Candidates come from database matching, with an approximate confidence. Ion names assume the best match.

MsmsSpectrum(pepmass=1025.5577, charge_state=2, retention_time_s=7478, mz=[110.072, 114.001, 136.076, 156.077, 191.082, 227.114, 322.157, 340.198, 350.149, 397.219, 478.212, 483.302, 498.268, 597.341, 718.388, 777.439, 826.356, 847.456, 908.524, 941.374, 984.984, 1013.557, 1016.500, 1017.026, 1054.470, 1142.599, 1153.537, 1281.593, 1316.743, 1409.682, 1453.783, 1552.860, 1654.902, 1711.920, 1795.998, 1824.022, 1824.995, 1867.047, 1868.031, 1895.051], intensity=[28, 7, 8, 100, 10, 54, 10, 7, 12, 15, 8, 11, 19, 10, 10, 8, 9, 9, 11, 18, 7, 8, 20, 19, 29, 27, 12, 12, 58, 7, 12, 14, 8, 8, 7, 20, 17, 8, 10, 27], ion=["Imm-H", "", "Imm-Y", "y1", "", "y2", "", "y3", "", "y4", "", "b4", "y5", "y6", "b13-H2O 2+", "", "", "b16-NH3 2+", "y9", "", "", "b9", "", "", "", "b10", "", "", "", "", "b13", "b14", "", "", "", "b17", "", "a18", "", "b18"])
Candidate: VINRPGNYVEPTIVTGLAH (0.99)
Modified residues: none | Calculated monoisotopic mass: 2049.1007 Da | Observed mass: 2049.101 Da | Termini: one end was not made by the enzyme | Stretches of unproven order: V1-R4, P5-V9, P11-I13

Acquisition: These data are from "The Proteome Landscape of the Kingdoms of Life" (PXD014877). The protease here was trypsin. Fragmentation by HCD; spectra measured on Q Exactive.